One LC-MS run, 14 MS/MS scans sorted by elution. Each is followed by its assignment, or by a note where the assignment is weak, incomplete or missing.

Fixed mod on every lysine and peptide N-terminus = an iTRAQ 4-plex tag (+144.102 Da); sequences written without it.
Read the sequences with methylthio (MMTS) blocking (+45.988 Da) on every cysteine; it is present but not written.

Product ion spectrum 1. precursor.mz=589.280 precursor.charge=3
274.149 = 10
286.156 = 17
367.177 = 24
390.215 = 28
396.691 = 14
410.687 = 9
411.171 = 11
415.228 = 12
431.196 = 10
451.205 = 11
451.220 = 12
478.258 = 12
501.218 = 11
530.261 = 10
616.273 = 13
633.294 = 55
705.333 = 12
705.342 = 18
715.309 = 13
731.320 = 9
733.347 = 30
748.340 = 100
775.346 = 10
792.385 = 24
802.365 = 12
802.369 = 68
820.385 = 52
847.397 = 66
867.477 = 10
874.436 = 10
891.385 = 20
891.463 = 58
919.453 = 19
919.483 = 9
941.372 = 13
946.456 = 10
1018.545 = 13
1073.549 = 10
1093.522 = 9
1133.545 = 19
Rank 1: MRDGESVVDNESQR 90%
Explained intensity: 60%
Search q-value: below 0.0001
Observed mass: 1764.818 Da
Fragment assignments:
y6: 748.34
y7: 847.40
y5: 633.29
b6: 820.39
b5: 733.35
y3: 390.22
b5^2+: 367.18
a6: 792.39
b9: 1133.55
b7: 919.45
y2-NH3: 286.16
y5-NH3: 616.27
b6-H2O: 802.37
b7-H2O^2+: 451.22
b2-NH3: 415.23
b3^2+: 274.15
b3-NH3: 530.26
y8: 946.46
b6^2+: 410.69

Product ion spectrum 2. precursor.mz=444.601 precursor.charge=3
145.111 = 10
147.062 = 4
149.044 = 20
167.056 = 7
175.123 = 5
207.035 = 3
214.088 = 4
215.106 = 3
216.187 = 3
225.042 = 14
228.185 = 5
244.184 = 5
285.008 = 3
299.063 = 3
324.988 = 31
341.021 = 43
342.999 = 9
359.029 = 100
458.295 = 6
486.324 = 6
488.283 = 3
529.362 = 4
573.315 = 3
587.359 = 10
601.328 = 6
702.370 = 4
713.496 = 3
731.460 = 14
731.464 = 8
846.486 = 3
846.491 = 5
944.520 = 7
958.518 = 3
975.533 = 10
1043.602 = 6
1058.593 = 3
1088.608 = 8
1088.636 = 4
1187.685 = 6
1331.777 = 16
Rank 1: VLEDGQKVR 90%
Explained intensity: 18%
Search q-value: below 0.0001
Observed mass: 1330.781 Da
Fragment assignments:
p: 1331.78
intact tag: 145.11
y7: 975.53
y8: 1088.61
y5: 731.46
b4: 601.33
y6: 846.49
y3-NH3: 529.36
b7: 1058.59
y7-NH3: 958.52

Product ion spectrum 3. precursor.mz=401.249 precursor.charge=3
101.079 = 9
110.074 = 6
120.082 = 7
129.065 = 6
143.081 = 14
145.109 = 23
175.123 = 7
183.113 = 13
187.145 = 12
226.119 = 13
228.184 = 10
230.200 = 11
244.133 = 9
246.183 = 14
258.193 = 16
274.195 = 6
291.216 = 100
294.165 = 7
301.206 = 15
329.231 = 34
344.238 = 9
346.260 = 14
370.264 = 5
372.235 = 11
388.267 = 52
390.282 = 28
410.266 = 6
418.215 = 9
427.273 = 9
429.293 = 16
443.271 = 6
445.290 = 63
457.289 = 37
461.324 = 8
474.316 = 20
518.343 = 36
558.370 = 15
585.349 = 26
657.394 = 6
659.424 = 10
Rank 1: LAQQVGAVK 99%
Explained intensity: 48%
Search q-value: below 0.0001
Observed mass: 1200.725 Da
Fragment assignments:
y1: 291.22
b3: 457.29
y4: 518.34
b2: 329.23
y2: 390.28
b4: 585.35
intact tag: 145.11
a3: 429.29
b1: 258.19
a1: 230.20
y3: 461.32
GA internal: 129.07

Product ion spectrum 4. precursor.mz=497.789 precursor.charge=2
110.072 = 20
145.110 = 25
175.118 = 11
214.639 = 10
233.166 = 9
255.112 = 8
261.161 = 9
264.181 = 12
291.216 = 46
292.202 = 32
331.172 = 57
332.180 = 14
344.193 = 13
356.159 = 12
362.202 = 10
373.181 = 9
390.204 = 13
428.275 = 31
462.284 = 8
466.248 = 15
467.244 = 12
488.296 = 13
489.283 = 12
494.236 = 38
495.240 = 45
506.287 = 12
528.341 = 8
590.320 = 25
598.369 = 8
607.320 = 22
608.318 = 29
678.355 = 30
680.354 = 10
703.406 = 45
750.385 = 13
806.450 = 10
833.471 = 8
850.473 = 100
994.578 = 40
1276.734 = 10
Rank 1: FLTVTNR 99%
Explained intensity: 24%
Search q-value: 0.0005
Observed mass: 993.563 Da
Fragment assignments:
y6: 703.41
p: 994.58
intact tag: 145.11
y5: 590.32
y3: 390.20
b3-H2O: 488.30
a1: 264.18
y4: 489.28
y1: 175.12
y3-NH3: 373.18

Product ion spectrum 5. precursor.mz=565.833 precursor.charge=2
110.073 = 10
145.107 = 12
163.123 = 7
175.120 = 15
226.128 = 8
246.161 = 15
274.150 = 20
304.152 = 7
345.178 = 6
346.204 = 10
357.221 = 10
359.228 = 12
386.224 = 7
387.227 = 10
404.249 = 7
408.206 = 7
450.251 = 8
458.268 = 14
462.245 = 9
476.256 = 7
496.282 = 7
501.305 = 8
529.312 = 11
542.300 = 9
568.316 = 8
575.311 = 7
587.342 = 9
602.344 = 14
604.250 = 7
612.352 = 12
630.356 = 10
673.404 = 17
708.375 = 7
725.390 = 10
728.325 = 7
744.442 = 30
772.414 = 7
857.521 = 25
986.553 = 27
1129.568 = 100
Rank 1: EIAATIAAAR 99%
Explained intensity: 33%
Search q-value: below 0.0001
Observed mass: 1129.651 Da
Fragment assignments:
y8: 744.44
y9: 857.52
b1: 274.15
y7: 673.40
y1: 175.12
a1: 246.16
b3: 458.27
b5-H2O: 612.35
b4: 529.31
b5: 630.36
y5: 501.31

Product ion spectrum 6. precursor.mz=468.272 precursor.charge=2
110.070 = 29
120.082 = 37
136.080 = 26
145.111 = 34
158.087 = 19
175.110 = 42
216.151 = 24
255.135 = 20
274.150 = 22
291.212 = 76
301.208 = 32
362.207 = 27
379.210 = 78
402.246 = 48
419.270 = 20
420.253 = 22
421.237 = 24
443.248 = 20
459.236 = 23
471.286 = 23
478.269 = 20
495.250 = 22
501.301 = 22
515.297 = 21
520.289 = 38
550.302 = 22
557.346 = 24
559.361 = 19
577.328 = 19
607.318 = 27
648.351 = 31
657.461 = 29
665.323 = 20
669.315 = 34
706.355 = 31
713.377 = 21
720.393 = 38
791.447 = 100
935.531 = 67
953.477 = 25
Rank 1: ALLDGFR 85%
Explained intensity: 21%
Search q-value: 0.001
Observed mass: 934.529 Da
Fragment assignments:
y3: 379.21
y6: 720.39
imm. F: 120.08
intact tag: 145.11
y5: 607.32
b4: 557.35
b1: 216.15

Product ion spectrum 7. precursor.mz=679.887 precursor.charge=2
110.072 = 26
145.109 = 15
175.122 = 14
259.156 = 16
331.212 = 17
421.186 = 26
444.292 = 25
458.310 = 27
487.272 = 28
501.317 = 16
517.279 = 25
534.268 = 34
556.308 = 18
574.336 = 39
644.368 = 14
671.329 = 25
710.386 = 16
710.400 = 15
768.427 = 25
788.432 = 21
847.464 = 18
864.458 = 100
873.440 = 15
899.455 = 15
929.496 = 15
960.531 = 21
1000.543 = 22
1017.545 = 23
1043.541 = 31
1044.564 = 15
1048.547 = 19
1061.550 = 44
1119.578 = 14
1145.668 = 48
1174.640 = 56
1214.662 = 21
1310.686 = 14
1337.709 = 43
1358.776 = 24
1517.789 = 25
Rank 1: TLAAVDADAVLR 90%
Explained intensity: 19%
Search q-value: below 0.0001
Observed mass: 1357.759 Da
Fragment assignments:
y4: 458.31
b7-H2O: 768.43
p: 1358.78
y10: 1000.54
y5-NH3: 556.31
b4: 501.32
y9: 929.50
intact tag: 145.11
y6: 644.37
y1: 175.12

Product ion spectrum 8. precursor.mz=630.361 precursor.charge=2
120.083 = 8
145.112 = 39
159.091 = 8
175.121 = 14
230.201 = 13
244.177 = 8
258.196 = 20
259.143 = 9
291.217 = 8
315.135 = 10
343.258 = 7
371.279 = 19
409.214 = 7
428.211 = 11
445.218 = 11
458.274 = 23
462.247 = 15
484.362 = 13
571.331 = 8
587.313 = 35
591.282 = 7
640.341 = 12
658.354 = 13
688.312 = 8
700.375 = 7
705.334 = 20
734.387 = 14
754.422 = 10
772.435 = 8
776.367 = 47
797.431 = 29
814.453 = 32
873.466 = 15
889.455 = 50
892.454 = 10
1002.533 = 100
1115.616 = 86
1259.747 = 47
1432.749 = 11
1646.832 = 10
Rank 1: ILIANEWTR 99%
Explained intensity: 43%
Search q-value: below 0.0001
Observed mass: 1258.707 Da
Fragment assignments:
y8: 1002.53
y7: 889.46
y6: 776.37
b1: 258.20
y5: 705.33
b2: 371.28
y3: 462.25
y1: 175.12
a1: 230.20
b3: 484.36
y3-NH3: 445.22
y2-NH3: 259.14
y5-NH3: 688.31
imm. W: 159.09
y4: 591.28

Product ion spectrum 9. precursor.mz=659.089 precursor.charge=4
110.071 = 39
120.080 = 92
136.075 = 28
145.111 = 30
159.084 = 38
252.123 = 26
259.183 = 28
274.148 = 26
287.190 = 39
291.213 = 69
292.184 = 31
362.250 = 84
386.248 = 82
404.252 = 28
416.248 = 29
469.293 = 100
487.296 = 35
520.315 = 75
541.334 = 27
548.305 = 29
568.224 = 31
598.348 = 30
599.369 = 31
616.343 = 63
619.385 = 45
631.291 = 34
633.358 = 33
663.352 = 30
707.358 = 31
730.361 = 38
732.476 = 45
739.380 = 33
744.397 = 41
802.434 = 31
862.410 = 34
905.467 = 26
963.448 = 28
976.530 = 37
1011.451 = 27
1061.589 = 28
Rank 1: AAVTEQFGSAEVWHEDLVSAAK 90%
Explained intensity: 53%
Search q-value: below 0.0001
Observed mass: 2632.327 Da
Fragment assignments:
b4-H2O: 469.29
imm. F: 120.08
y2: 362.25
b3: 386.25
y4: 520.32
y1: 291.21
b5: 616.34
y5: 619.39
y6: 732.48
b6: 744.40
imm. H: 110.07
y8: 976.53
b4: 487.30
y9-H2O^2+: 548.31
a2: 259.18

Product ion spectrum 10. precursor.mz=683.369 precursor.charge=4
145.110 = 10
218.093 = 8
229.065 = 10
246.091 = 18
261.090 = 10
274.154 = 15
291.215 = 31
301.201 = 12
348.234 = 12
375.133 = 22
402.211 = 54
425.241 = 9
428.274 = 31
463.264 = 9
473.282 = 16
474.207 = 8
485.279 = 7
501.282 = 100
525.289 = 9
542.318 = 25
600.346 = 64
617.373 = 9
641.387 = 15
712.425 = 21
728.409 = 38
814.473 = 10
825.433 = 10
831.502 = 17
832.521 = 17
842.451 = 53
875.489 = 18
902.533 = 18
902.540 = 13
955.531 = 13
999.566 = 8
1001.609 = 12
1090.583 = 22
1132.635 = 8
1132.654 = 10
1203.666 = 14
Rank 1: EQVVQNLVNMEVLSQYAVNHK 99%
Explained intensity: 76%
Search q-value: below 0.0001
Observed mass: 2729.447 Da
Fragment assignments:
b3: 501.28
b4: 600.35
b2: 402.21
b6: 842.45
b5: 728.41
y1: 291.22
y2: 428.27
y3: 542.32
NME internal: 375.13
y8: 1090.58
y5: 712.43
y6: 875.49
NM internal: 246.09
a3: 473.28
b1: 274.15
y4: 641.39
y9: 1203.67
b7: 955.53
intact tag: 145.11
b6-NH3: 825.43
ME internal: 261.09
y3-NH3: 525.29

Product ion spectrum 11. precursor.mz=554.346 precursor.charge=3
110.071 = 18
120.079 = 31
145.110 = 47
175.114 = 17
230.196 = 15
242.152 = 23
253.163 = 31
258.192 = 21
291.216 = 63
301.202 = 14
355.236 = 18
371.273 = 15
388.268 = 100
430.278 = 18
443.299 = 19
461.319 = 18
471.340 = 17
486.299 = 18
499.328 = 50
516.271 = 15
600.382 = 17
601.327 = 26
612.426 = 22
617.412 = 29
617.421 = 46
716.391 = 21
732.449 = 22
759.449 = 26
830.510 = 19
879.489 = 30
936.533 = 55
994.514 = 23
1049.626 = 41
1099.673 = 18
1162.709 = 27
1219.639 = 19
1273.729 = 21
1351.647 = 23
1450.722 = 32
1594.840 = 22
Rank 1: ILQLLGFDGLKR 99%
Explained intensity: 41%
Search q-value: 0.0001
Observed mass: 1660.016 Da
Fragment assignments:
y7: 936.53
b3: 499.33
intact tag: 145.11
y4: 617.42
y8: 1049.63
imm. F: 120.08
y9: 1162.71
y5: 732.45
b4: 612.43
b1: 258.19
y10-NH3: 1273.73
LQL internal: 355.24
a3: 471.34
a1: 230.20
b2: 371.27

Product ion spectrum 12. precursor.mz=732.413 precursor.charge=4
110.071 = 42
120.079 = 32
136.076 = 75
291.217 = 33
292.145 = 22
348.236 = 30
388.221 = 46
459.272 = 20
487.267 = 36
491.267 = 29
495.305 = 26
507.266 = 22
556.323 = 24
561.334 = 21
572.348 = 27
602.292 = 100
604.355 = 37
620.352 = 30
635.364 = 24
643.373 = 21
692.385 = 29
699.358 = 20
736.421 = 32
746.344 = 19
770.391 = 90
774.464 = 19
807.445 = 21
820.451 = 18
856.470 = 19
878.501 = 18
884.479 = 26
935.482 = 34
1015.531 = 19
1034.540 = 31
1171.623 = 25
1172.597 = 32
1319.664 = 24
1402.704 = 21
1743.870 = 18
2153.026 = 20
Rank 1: FQALIGAEQIAGEPLILKEQAGEGR 60%
Observed mass: 2925.623 Da
Fragment assignments:
b4: 604.36
imm. F: 120.08
b3: 491.27
b6: 774.46
y15^2+: 856.47
y7: 746.34

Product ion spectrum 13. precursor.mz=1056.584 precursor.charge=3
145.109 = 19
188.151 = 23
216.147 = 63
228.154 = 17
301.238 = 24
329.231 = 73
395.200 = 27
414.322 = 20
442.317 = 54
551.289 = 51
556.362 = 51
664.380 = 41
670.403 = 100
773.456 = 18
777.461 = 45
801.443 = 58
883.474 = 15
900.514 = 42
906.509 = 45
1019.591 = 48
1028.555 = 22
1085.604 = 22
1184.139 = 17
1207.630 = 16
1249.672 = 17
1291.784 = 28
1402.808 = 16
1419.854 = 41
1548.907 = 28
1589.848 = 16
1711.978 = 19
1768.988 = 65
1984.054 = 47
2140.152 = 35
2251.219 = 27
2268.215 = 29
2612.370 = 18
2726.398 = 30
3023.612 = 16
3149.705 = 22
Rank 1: AILNNMVQGVSQGYEQKLEIIGVGYR 99%
Explained intensity: 92%
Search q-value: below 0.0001
Observed mass: 3166.730 Da
Fragment assignments:
b5: 670.40
b2: 329.23
y14: 1768.99
b1: 216.15
b6: 801.44
b3: 442.32
y5: 551.29
b4: 556.36
y9: 1019.59
y16: 1984.05
y7: 777.46
y8: 906.51
b7: 900.51
y11: 1419.85
y6: 664.38
y18: 2140.15
y23: 2726.40
y19: 2268.22
y10: 1291.78
y12: 1548.91
y3: 395.20
y19-NH3: 2251.22
a2: 301.24
a1: 188.15
b9: 1085.60
b8: 1028.56
a3: 414.32
y13: 1711.98
intact tag: 145.11
y22: 2612.37
y20^2+: 1184.14
y21^2+: 1249.67
y11-NH3: 1402.81
b7-NH3: 883.47

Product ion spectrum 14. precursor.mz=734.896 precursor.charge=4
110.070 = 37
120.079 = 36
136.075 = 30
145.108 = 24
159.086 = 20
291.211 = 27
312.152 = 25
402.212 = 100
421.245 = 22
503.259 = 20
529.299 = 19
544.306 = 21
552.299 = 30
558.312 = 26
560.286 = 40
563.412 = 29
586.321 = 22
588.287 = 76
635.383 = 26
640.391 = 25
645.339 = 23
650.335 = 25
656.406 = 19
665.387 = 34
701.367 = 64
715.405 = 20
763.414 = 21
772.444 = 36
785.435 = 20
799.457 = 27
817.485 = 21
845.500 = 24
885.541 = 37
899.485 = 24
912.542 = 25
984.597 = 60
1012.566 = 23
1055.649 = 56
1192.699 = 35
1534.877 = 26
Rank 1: AADWLPVDQYVGGVEHAVLHLLYAR 90%
Explained intensity: 48%
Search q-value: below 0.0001
Observed mass: 2935.555 Da
Fragment assignments:
b3: 402.21
b4: 588.29
b5: 701.37
y8: 984.60
y9: 1055.65
imm. H: 110.07
y7: 885.54
y6: 772.44
y10: 1192.70
imm. Y: 136.08
y14: 1534.88
y5: 635.38
intact tag: 145.11

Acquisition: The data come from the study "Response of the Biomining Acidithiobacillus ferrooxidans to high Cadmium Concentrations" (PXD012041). Sample origin: Acidithiobacillus ferrooxidans ATCC 53993. Cells washed, sonicated; proteins precipitated, reduced (TCEP), alkylated (MMTS), trypsin-digested, iTRAQ 4-plex labelled (114 control, 115 adapted 100 mM CdSO4, 116 75 mM CdSO4 shock), pooled; nanoLC C18 250 min gradient, TripleTOF 5600 IDA. Sample conditions: strain: ATCC 53993; material: cells; itraq mix: control (114), adapted to 100 mM CdSO4 (115), 60 min shock in 75 mM CdSO4 (116). Protein cleavage by trypsin. Acquisition instrument: TripleTOF 5600.